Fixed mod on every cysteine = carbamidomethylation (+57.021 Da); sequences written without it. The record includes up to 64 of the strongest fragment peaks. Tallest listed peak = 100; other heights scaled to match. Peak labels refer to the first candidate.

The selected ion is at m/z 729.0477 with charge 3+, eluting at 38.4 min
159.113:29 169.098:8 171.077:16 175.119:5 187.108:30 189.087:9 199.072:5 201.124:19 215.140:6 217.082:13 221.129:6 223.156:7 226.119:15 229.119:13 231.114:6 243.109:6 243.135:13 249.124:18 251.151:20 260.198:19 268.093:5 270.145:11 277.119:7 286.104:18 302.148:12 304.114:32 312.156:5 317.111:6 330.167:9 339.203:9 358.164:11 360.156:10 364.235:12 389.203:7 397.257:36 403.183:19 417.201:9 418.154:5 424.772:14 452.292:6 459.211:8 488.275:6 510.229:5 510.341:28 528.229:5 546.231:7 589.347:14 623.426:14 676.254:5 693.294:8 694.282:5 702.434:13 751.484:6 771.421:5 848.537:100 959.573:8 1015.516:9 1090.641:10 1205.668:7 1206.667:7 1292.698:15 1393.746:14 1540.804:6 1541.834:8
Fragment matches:
848.537 y7
397.257 y3
304.114 internal-STD
187.108 b2
159.113 a2
510.341 y4
251.151 internal-LH
201.124 internal-DI-CO
260.198 y2
403.183 b4
286.104 internal-STD-H2O
249.124 internal-FT
171.077 internal-ST-H2O
1292.698 y11
226.119 internal-QP
1393.746 y12
589.347 internal-PQILH
623.426 y5
424.772 y7++
702.434 internal-PQILHL
243.135 internal-IE
217.082 internal-TD
229.119 internal-DI
364.235 internal-ILH
270.145 b3-H2O
358.164 internal-DIE
1090.641 y9
330.167 internal-TDI
189.087 internal-ST
417.201 internal-STDI
339.203 internal-PQI
459.211 internal-TDIE
959.573 y8-NH3
169.098 b2-H2O
1206.667 y10 isotope
277.119 internal-EF
1205.668 y10
223.156 internal-LH-CO
1540.804 y13
221.129 internal-FT-CO
231.114 internal-FT-H2O
751.484 y6
215.140 internal-IE-CO
243.109 internal-NQ
317.111 internal-SDN
312.156 internal-TDI-H2O
199.072 internal-TD-H2O
Leading candidate: VSTDIEFTSDNQPQILHLK, confident, 99%
Monoisotopic mass: 2184.1063 Da | Bonds covered: 13 of 18 | Stretches of unproven order: V1-S2, T3-D4, I5-E6, N11-Q12, L18-K19

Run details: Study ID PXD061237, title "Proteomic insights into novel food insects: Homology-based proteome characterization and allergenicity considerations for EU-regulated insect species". Sample conditions: material: dried whole insect powder. The digest was prepared with trypsin. Spectrometer: Q Exactive HF.